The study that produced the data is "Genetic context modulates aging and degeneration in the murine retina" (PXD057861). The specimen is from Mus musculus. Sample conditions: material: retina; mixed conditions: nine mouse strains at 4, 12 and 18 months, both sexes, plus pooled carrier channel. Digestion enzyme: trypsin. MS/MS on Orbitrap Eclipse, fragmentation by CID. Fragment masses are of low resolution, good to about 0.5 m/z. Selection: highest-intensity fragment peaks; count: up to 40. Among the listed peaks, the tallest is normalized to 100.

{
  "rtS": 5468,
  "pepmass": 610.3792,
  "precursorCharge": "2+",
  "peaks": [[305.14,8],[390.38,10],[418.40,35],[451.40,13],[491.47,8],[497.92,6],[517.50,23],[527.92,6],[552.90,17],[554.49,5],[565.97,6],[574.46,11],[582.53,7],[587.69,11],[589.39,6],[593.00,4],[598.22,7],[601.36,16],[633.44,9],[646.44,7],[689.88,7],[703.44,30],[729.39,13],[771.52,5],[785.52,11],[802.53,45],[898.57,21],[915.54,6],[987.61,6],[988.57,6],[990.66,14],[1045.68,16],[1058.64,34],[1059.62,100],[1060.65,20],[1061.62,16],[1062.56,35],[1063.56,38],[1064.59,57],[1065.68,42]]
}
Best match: (+304.21)-LVGPGGIFR
Reliability: 99%
Monoisotopic mass: 1218.7409 Da; Error: +2.4 ppm; Explained intensity: 32%; Backbone bonds with an ion: 6 of 8; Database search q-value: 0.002; Protein's organism: Mus musculus; Precursor neutral mass: 1218.744 Da
Ions assigned: y6 646.44 | y7 703.44 | y8 802.53 | b1 418.40 | b2 517.50 | b3 574.46 | b6 785.52 | b7 898.57 | b8 1045.68 | y2-NH3 305.14 | a1 390.38 | precursor-H2O 2+ 601.36